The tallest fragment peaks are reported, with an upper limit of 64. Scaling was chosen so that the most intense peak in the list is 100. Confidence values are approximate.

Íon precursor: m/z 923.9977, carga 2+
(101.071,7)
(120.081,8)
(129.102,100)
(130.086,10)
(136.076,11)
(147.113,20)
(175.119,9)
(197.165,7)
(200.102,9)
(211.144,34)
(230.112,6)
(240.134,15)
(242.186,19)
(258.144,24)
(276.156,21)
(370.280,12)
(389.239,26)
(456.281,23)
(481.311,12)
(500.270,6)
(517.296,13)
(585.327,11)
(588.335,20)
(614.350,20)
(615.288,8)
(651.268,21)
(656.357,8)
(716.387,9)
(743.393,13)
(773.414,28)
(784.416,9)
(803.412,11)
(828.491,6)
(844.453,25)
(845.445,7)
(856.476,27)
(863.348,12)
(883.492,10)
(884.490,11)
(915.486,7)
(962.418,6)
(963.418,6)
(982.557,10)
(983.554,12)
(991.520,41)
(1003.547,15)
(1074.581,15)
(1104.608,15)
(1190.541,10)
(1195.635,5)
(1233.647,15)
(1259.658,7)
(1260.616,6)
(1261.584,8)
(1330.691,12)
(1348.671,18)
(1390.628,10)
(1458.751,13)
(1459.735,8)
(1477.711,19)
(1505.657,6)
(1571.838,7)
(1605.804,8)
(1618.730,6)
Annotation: 147.113 is y1 +K, 276.156 is y2 +E, 389.239 is y3 +I, 517.296 is y4 +Q, 588.335 is y5 +A, 716.387 is y6 +Q, 773.414 is y7 +G, 844.453 is y8 +A, 991.520 is y9 +F, 1104.608 is y10 +I, 1233.647 is y11 +E, 1348.671 is y12 +D, 1477.711 is y13 +E, 1605.804 is y14 +K, 803.412 is y14²⁺, 242.186 is b2 +KL, 370.280 is b3 +K, 614.350 is b5 +ED, 743.393 is b6 +E, 856.476 is b7 +I, 1003.547 is b8 +F, 1074.581 is b9 +A, 1259.658 is b11 +GQ, 1330.691 is b12 +A, 1458.751 is b13 +Q, 1571.838 is b14 +I, 129.102 is y1-H2O, 130.086 is y1-NH3, 258.144 is y2-H2O, 500.270 is y4-NH3, 481.311 is b4-H2O, 915.486 is parent-NH3²⁺, 200.102 is internal QA, 101.071 is imm. Q, 120.081 is imm. F
Leading candidate: KLKEDEIFAGQAQIEK [99%]
Residues the ladder does not order: K1-L2

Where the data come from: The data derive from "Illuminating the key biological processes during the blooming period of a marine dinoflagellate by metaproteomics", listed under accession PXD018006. Sample species: Prorocentrum donghaiense. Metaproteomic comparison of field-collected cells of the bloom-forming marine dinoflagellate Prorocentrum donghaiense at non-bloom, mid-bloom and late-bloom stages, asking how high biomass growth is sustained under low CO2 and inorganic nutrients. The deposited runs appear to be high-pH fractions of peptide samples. Protease: trypsin. Which instrument and fragmentation? Q Exactive HF and HCD.